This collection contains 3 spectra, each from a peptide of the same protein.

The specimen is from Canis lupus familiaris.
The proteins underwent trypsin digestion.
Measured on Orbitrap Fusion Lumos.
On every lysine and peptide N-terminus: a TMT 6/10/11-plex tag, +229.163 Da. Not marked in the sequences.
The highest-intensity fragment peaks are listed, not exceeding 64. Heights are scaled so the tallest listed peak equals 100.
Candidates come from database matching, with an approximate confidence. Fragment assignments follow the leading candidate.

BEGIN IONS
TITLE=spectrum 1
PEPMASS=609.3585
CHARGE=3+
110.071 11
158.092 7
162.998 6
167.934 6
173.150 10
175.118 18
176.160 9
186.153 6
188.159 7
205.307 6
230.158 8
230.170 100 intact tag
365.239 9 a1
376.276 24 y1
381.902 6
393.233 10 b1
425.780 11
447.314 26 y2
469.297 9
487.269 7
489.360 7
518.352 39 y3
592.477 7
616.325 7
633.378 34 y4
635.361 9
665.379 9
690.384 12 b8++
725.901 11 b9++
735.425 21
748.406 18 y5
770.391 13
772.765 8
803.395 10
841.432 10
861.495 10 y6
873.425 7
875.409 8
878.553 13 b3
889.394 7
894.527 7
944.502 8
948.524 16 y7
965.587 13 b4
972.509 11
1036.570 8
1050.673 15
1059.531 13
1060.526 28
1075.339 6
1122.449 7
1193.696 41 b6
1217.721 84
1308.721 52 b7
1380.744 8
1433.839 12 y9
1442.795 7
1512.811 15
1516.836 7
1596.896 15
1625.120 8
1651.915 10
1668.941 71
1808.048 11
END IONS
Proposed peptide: YKQSLDDAAK, confident, 99%

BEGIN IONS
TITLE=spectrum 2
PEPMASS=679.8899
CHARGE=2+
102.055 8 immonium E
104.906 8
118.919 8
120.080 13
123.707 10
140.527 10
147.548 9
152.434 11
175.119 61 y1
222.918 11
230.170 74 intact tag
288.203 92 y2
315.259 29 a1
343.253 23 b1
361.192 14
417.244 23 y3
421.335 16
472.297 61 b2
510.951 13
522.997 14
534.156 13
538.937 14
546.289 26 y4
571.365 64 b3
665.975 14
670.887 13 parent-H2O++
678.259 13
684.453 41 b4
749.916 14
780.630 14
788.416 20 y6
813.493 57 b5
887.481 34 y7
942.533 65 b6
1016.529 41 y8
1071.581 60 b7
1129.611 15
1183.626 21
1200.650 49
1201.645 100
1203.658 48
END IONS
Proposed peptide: IEVLEEELR, confident, 99%

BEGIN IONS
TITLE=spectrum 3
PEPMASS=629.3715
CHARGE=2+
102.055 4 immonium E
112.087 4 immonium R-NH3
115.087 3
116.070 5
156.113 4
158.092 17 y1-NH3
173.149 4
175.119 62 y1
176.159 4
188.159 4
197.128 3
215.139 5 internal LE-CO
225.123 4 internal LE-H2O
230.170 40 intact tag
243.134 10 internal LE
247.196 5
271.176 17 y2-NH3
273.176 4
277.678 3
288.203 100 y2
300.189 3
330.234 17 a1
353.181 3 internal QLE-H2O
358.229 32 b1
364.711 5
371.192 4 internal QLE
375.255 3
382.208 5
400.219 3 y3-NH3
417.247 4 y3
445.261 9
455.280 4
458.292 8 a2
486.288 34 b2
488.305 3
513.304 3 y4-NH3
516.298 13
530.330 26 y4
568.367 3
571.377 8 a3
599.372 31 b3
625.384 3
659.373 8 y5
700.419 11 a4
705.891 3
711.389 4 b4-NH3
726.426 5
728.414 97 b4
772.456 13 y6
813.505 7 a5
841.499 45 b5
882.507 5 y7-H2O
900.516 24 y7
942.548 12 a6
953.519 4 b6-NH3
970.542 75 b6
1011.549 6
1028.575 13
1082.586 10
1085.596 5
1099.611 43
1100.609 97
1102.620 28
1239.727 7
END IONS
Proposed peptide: QQLEIELR, confident, 99%

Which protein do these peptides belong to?
Desmoplakin (DSP, A0A8I3P212).